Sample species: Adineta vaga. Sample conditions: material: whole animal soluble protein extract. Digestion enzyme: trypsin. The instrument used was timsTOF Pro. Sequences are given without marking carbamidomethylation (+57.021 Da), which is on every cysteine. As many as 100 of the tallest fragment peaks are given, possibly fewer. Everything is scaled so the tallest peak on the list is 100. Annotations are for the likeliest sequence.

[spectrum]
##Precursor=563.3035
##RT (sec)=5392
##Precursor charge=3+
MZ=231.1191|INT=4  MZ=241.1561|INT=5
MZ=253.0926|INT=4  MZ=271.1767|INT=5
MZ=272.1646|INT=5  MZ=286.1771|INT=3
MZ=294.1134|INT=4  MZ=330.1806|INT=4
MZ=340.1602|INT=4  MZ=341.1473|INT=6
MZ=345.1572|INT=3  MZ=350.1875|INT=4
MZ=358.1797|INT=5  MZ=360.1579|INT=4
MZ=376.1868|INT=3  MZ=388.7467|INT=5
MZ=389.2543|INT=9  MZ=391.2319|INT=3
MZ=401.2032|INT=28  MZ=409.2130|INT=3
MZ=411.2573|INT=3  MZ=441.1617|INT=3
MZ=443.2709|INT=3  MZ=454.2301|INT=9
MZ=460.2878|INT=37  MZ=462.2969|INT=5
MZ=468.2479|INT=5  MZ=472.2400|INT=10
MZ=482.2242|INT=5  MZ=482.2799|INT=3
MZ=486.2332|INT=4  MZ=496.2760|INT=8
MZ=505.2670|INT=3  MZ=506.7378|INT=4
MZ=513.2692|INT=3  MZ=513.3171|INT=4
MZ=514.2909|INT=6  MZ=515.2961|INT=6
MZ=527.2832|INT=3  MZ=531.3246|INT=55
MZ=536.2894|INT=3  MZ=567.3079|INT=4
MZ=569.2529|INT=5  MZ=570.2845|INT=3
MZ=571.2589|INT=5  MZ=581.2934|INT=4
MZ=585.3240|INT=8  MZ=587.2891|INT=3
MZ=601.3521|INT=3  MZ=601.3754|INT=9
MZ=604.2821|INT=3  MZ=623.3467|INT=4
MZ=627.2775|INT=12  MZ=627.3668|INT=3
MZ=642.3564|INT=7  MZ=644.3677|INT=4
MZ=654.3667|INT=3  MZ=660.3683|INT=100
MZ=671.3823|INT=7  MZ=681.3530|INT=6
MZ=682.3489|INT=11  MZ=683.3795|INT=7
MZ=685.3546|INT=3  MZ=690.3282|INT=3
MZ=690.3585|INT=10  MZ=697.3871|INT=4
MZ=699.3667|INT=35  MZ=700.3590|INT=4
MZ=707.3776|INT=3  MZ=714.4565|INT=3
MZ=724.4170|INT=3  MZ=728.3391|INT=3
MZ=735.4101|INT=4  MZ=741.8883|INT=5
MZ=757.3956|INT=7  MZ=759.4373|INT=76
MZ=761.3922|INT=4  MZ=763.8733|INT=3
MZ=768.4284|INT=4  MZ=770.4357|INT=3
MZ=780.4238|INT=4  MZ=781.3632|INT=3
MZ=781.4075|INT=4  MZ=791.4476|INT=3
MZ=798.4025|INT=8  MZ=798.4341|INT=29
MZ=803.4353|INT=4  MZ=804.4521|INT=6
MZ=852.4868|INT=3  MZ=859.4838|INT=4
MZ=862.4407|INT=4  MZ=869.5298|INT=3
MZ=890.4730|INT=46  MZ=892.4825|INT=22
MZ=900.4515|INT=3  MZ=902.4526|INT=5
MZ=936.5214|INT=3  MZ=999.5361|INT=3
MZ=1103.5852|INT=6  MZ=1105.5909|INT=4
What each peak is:
389.2543 y3
460.2878 y4
531.3246 y5
660.3683 y6
759.4373 y7
890.4730 y8
1103.5852 y10
468.2479 y13+++
286.1771 b3
401.2032 b4
514.2909 b5
585.3240 b6
699.3667 b7
798.4341 b8
271.1767 y2-NH3
513.3171 y5-H2O
642.3564 y6-H2O
496.2760 b5-H2O
567.3079 b6-H2O
681.3530 b7-H2O
682.3489 b7-NH3
780.4238 b8-H2O
781.4075 b8-NH3
770.4357 a8
345.1572 NVM internal
360.1579 MVE internal
Peptide matches: {"TALDLANVMVEAATLR": "toss-up, 50%", "TAIDLANVMVEAATLR": "toss-up, 50%"}
Observed mass: 1686.889 Da